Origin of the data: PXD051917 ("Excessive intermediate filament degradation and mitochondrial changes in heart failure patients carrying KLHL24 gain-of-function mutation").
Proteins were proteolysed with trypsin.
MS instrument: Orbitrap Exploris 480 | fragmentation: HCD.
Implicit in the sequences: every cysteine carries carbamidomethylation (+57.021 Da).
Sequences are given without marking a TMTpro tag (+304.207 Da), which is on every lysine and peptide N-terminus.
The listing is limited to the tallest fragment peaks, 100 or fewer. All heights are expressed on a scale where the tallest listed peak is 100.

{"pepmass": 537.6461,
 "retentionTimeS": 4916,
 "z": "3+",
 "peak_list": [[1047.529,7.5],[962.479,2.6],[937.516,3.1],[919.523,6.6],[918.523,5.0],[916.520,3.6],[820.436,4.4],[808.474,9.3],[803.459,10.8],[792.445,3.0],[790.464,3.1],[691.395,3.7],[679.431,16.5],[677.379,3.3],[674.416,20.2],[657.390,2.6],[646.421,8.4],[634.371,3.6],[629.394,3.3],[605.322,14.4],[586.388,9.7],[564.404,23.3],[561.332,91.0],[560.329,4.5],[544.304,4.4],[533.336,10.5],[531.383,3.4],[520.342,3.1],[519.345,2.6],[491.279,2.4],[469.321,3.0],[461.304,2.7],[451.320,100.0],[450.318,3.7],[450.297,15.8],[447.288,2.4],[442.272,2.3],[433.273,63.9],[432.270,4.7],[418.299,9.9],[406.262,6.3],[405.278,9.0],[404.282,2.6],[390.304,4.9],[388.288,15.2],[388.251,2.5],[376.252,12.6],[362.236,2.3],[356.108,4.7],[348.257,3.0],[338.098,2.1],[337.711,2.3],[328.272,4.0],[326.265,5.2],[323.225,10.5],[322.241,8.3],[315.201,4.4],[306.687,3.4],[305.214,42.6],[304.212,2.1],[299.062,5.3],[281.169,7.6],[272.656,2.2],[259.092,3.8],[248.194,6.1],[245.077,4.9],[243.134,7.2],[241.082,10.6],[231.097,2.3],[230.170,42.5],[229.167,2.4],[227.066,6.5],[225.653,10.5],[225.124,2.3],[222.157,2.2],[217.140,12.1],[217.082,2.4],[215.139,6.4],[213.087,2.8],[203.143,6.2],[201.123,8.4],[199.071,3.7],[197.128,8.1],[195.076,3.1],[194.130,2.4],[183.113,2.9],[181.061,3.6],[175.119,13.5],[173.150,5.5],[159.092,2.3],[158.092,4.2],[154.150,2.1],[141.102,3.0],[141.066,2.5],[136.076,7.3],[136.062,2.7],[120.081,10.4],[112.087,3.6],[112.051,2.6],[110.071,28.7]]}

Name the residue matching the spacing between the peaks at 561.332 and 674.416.
The peaks are 113.084 apart, matching leucine or isoleucine (L/I) with residue mass 113.084.

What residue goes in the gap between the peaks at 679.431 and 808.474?
Delta = 129.043; match: glutamate (E) (residue mass 129.043).

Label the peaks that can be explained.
{"215.139": "LE-CO internal", "217.082": "ED-CO internal", "225.124": "LE-H2O internal", "227.066": "ED-H2O internal", "231.097": "EE-CO internal", "241.082": "EE-H2O internal", "243.134": "LE internal", "245.077": "ED internal", "259.092": "EE internal", "305.214": "cleaved tag", "405.278": "a1", "433.273": "b1", "451.320": "y1", "533.336": "a2", "544.304": "b2-NH3", "561.332": "b2", "564.404": "y2", "646.421": "a3", "657.390": "b3-NH3", "674.416": "b3", "679.431": "y3", "790.464": "y4-H2O", "803.459": "b4", "808.474": "y4", "937.516": "y5", "1047.529": "b6"}

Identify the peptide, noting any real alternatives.
QQLEEDLK - 0.99